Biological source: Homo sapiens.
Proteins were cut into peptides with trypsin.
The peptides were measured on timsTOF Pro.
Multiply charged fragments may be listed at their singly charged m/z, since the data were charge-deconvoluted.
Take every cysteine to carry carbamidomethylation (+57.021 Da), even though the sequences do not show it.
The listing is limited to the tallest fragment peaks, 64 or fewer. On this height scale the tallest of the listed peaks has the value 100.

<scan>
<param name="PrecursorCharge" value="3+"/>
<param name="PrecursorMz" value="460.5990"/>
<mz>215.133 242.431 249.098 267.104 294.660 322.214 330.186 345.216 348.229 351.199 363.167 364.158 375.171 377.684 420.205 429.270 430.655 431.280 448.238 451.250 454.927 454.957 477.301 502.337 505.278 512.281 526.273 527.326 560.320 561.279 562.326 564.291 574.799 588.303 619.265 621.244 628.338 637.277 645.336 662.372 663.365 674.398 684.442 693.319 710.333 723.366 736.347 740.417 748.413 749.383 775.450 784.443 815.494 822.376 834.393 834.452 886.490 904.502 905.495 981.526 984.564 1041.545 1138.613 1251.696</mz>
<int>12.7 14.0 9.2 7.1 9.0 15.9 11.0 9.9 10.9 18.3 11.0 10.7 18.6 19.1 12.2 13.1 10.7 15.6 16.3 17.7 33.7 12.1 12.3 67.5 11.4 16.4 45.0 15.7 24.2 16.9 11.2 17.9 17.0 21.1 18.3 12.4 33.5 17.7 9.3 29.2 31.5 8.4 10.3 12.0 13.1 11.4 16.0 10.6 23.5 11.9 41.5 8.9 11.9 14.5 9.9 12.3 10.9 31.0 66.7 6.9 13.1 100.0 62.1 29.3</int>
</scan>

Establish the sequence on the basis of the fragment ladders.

In neutral form, the 3+ precursor at m/z 460.5990 has a mass of 1378.775 Da.

Here is the y series, read from the C-terminus and starting from water plus a proton (19.018):
y? 502.337: +483.319 = residues left unassigned
y? 662.372: +160.035 = C(+57.02)
y? 775.450: +113.078 = L/I
y? 904.502: +129.052 = E
y? 1041.545: +137.043 = H
y? 1138.613: +97.068 = P
y? 1251.696: +113.083 = L/I
From the final y ion to the whole peptide (MH+): 128.09 = K

From these steps alone: KLPHELC[483.319]. Leu and Ile weigh the same, so both are written L.

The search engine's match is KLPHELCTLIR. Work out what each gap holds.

TLIR accounts for the 483.319 gap (calc. 483.317).
Total: 1378.775 Da calculated, 1378.775 Da from the precursor.

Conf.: confident
Peak identities: y4 (502.337), y5 (662.372), y6 (775.450), y7 (904.502), y8 (1041.545), y9 (1138.613), y10 (1251.696), y5-NH3 (645.336), y7-H2O (886.490), y8-H2O²⁺ (512.281), b3-NH3 (322.214), b5-NH3 (588.303), b5-NH3²⁺ (294.660), b6-NH3²⁺ (351.199), parent-NH3³⁺ (454.927), int(LCT) (375.171), int(PHELC) (637.277)